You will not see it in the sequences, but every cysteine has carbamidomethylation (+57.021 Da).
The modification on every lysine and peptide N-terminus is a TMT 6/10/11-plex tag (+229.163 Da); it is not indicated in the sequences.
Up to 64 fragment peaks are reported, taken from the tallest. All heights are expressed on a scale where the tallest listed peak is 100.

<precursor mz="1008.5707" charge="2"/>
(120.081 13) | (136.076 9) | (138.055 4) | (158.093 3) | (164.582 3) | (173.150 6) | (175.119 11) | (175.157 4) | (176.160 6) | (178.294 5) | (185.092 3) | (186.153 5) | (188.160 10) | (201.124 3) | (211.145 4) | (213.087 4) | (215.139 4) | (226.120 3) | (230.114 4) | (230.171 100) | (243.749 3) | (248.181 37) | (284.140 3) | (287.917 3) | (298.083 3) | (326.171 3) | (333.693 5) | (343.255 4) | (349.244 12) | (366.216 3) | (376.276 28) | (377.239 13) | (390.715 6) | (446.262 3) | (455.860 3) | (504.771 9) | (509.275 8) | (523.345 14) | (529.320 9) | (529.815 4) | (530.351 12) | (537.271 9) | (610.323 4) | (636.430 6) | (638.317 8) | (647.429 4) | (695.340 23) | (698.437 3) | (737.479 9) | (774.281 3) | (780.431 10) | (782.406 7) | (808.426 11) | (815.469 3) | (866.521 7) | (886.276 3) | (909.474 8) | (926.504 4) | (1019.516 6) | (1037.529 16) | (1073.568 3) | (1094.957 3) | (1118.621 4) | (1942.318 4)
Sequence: FCTGLTQIETLFK [near certain, 99%]
Modified residues: only the fixed ones
Chemical formula: C87[13C]8H152N18[15N]2O25S
Calculated monoisotopic mass: 2015.1167 Da
Bonds covered: 12 of 12
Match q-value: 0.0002
From protein: Creatine kinase B-type (Ckb, Q04447)
Taxon: Mus musculus
Measured neutral mass: 2015.127 Da
Stretches of unproven order: none
Fragment annotation:
120.081: imm F
230.171: whole tag
349.244: a1
376.276: y1
377.239: b1
509.275: a2
523.345: y2
537.271: b2
610.323: a3
636.430: y3
638.317: b3
695.340: b4
737.479: y4
780.431: a5
808.426: b5
866.521: y5
909.474: b6
1019.516: b7-H2O
1037.529: b7

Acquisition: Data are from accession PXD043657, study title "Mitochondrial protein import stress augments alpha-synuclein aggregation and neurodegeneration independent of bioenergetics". Organism: Mus musculus. Sample details: material: spinal cord, Triton X-100 insoluble fraction; extract: 0.5% Triton X-100 insoluble fraction. The proteins had been digested by trypsin. Instrument | Orbitrap Fusion Lumos.